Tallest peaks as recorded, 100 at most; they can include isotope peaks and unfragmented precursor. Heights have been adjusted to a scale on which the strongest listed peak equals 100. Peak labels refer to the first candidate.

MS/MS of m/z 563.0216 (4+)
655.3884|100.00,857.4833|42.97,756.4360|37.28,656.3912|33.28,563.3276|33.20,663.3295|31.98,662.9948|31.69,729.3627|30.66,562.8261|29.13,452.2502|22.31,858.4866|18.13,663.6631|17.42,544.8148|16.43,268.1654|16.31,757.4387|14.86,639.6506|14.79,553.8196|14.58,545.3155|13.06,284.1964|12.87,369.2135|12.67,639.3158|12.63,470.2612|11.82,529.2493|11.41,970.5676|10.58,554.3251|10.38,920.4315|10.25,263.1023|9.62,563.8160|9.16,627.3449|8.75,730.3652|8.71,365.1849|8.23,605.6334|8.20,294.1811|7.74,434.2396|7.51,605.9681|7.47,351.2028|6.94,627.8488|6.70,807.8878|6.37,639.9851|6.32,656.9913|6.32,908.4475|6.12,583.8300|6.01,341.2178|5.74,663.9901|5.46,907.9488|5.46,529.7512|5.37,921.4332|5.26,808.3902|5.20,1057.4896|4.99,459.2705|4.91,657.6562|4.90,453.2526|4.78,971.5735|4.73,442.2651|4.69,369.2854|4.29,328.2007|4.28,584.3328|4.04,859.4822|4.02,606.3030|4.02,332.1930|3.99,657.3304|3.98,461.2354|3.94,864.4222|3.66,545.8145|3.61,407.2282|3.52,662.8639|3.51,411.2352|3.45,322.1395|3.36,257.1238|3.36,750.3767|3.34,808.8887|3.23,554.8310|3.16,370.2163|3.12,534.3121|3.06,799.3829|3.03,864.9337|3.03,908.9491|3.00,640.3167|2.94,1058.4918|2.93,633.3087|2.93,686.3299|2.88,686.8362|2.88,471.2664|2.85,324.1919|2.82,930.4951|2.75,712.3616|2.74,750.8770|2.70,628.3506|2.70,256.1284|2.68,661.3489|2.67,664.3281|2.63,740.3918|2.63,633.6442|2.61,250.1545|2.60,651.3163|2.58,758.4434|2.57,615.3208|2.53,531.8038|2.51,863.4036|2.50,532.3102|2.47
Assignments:
332.1930	y3 +NAK
461.2354	y4 +E
661.3489	y6 +SL
863.4036	y8 +SD
920.4315	y9 +G
1057.4896	y10 +H
529.2493	y10^2
686.3299	y13^2 +NTV
750.3767	y14^2 +K
807.8878	y15^2 +D
864.4222	y16^2 +I
907.9488	y17^2 +S
605.6334	y17^3
639.3158	y18^3 +T
662.9948	y19^3 +A
263.1023	b2 +DF
799.3829	y15-NH3^2
529.7512	y10^2 13C
605.9681	y17^3 13C
606.3030	y17^3 13C2
639.6506	y18^3 13C
639.9851	y18^3 13C2
640.3167	y18^3 13C3
663.3295	y19^3 13C
663.6631	y19^3 13C2
686.8362	y13^2 13C
750.8770	y14^2 13C
808.3902	y15^2 13C
808.8887	y15^2 13C2
908.4475	y17^2 13C
908.9491	y17^2 13C2
921.4332	y9 13C
1058.4918	y10 13C
Candidates:
- DFATSIDKNTVHGSDSLENAK (prob. 99%)
PTMs: none | Molecular formula: C94H149N27O37 | Precursor mass error: -1.5 ppm | Explained intensity: 27% | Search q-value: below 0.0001 | From protein: Nucleoside diphosphate kinase (ndk, P15266) | Position in protein: 106-126 | Precursor neutral mass: 2248.057 Da | Order not shown by the fragments: D1-F2, N9-V11, S14-D15, S16-L17, N19-K21
Probable second peptide in the scan: GPLTTPVGGGIR (2+, m/z 562.82): b3 268.1654, b4 369.2135, y5 459.2705, b5 470.2612, y7 655.3884, y8 756.4360, y9 857.4833, y10 970.5676

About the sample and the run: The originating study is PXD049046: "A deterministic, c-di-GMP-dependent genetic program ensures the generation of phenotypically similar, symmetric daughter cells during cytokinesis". organism=Myxococcus xanthus. The sample: material: cells; treatment: biotin 100 µM and cephalexin 35 µg/ml; time: 4 h; medium: 1% CTT liquid medium; extract: streptavidin enrichment of biotinylated proteins, on-bead tryptic digest. The peptides result from digestion with trypsin. Note that the data were acquired on Orbitrap Exploris 480 with HCD fragmentation.